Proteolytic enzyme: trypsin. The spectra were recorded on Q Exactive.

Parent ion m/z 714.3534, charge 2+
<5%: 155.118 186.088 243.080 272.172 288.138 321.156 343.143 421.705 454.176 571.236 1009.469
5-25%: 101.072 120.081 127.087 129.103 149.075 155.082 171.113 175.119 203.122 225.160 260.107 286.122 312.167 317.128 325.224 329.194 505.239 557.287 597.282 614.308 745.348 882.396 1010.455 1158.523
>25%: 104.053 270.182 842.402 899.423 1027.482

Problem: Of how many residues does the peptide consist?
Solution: Its length is 14 residues.

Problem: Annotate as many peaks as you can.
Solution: 175.12 is y1 +R | 272.17 is y2 +P | 329.19 is y3 +G | 557.29 is y5 +PM | 614.31 is y6 +G | 745.35 is y7 +M | 842.40 is y8 +P | 421.71 is y8^2+ | 899.42 is y9 +G | 1027.48 is y10 +Q | 1158.52 is y11 +M | 171.11 is b2 +LG | 270.18 is b3 +V | 312.17 is y3-17 | 597.28 is y6-17 | 882.40 is y9-17 | 1010.46 is y10-17 | 127.09 is GP-28 internal | 155.08 is GP internal | 186.09 is QG internal | 260.11 is MQ internal | 286.12 is GPM internal | 288.14 is GVM internal | 317.13 is MQG internal | 343.14 is GPMG internal | 571.24 is PMGPMG internal | 101.07 is immonium Q | 104.05 is immonium M

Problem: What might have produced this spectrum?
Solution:
#1 LGVMQGPMGPMGPR | high, 99%

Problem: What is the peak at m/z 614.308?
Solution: The identity of the m/z 614.308 peak is y6: the last 6 residues (GPMGPR), charge 1+.

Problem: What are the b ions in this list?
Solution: b2 and b3.

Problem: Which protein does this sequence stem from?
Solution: Collagen alpha-1(II) chain (COL2A1, P02458), residues 196 to 209.

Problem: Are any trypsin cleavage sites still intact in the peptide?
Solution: None were missed.